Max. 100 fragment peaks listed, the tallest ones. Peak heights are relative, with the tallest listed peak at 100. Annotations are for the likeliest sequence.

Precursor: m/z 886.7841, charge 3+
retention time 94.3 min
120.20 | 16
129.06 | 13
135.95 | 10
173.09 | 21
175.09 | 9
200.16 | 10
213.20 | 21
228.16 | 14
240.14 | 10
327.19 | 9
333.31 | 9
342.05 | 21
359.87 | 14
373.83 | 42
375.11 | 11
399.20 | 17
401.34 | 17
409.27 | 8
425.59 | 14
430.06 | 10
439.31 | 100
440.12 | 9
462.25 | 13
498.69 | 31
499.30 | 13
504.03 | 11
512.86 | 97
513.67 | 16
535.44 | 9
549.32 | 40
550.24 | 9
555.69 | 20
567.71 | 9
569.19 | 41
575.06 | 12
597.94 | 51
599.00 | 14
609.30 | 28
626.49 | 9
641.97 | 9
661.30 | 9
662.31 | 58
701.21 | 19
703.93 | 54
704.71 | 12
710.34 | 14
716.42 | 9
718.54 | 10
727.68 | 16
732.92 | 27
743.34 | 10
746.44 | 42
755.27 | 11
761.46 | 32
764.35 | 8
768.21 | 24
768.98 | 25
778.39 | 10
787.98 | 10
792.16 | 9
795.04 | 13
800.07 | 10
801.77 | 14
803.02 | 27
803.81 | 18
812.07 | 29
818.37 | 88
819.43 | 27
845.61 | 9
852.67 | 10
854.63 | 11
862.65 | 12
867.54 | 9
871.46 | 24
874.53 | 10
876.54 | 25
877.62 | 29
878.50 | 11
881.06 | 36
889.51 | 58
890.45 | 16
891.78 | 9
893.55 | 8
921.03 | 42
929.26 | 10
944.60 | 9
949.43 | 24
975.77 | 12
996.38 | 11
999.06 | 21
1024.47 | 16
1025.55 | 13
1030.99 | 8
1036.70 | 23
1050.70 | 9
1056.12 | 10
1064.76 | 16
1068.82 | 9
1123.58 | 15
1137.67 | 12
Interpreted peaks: 120.20 = immonium F, 175.09 = y1, 200.16 = b3++, 333.31 = y3, 373.83 = b6++, 399.20 = b3, 439.31 = b7++, 462.25 = y4, 512.86 = b8++ or b13+++, 549.32 = y5, 550.24 = y5 13C, 597.94 = b10++, 609.30 = b5, 662.31 = y6, 703.93 = b12++, 732.92 = y14++, 746.44 = b6, 761.46 = y7, 812.07 = b14++, 818.37 = y8, 819.43 = y8 13C, 871.46 = y9-H2O, 881.06 = prec-H2O+++, 889.51 = y9, 890.45 = y9 13C, 921.03 = b16++, 949.43 = b17++, 999.06 = b18++, 1024.47 = b8, 1036.70 = y10, 1123.58 = y11, 1137.67 = b9
First choice: LERPIHMFLGPDESFAGVLSEASR - confident
PTMs: none; Formula: C118H184N32O36S; Calculated monoisotopic mass: 2657.3272 Da; Error: +1.2 ppm; Bonds covered: 18 of 23

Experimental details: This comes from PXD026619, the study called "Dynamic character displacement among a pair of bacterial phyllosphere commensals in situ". Organisms in this study: Rhizobium sp. Leaf68 and Sphingomonas sp. Leaf257. The digest was prepared with trypsin. Mass spectrometer: Orbitrap Fusion. Fragmentation method: HCD. The fragment scans are low resolution (about ±0.5 m/z).